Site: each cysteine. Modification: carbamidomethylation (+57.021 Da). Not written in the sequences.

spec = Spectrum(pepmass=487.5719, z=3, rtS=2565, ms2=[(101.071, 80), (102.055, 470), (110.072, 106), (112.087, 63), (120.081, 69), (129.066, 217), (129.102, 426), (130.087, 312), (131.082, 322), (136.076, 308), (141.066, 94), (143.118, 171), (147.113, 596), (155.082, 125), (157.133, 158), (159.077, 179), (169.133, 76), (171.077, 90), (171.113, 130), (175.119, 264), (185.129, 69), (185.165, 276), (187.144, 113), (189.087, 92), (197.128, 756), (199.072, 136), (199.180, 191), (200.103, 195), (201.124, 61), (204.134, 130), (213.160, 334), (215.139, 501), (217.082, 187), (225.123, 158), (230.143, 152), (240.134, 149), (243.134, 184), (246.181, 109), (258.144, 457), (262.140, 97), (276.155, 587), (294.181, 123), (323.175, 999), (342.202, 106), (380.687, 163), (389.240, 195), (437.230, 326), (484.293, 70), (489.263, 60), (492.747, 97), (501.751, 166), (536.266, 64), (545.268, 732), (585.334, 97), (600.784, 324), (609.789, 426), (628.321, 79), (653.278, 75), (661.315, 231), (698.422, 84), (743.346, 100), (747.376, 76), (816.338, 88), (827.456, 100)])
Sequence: ELESELDGEQRR, probability 99%
Modified residues: none; Formula: C58H97N19O25; Calculated monoisotopic mass: 1459.6903 Da; Bonds covered: 8 of 11; From protein: Myosin-4 (unc-54, P02566); Position in protein: 1830-1841; Neutral mass: 1459.694 Da
Labelled peaks: y1 175.119 | y3^2 230.143 | y5^2 323.175 | y6^2 380.687 | y7^2 437.230 | y8^2 501.751 | y9^2 545.268 | y10^2 609.789 | b2 243.134 | y5-NH3 628.321 | y6-NH3 743.346 | y8-H2O^2 492.747 | y9-H2O^2 536.266 | y10-H2O^2 600.784 | b2-H2O 225.123 | a1 102.055 | a2 215.139 | Imm-Q 101.071 | Imm-R-NH3 112.087

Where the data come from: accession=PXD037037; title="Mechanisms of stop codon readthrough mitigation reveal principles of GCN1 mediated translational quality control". Species listed for the study: Caenorhabditis elegans and Homo sapiens. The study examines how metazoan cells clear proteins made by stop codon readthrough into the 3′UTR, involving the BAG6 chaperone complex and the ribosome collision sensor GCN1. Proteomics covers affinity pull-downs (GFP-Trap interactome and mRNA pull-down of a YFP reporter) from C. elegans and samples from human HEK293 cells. The peptides result from digestion with trypsin. For these measurements the instrument was Q Exactive HF and fragmentation was done by HCD.